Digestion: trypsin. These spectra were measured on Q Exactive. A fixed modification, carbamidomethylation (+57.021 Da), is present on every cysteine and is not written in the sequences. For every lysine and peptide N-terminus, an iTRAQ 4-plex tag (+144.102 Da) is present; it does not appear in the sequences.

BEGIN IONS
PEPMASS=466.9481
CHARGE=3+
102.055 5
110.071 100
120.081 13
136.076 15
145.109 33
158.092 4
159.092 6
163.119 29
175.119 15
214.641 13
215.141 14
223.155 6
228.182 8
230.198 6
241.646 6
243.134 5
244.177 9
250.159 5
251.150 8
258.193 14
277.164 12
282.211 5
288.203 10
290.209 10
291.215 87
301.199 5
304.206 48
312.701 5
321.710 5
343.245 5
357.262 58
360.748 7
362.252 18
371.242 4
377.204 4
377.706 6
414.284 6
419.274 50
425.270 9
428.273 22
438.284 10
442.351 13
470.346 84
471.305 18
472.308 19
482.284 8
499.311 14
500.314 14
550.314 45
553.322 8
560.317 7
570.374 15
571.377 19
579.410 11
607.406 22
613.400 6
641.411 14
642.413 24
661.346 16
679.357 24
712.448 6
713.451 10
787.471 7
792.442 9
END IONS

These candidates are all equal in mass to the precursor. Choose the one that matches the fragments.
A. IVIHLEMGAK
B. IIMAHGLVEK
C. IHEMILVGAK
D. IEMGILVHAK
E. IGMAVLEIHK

Which one? A, IVIHLEMGAK.

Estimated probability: 0.99
Identified fragments: 110.07 (immonium H), 291.22 (y1), 470.35 (b3), 357.26 (b2), 419.27 (y3), 304.21 (b4^2+), 550.31 (y4), 145.11 (cleaved tag), 679.36 (y5), 607.41 (b4), 362.25 (y2), 661.35 (y5-18), 215.14 (internal-LE-28), 258.19 (b1), 442.35 (a3), 579.41 (a4), 792.44 (y6), 425.27 (b6^2+), 251.15 (internal-IH), 360.75 (b5^2+), 223.16 (internal-IH-28), 230.20 (a1), 243.13 (internal-LE), 102.06 (immonium E)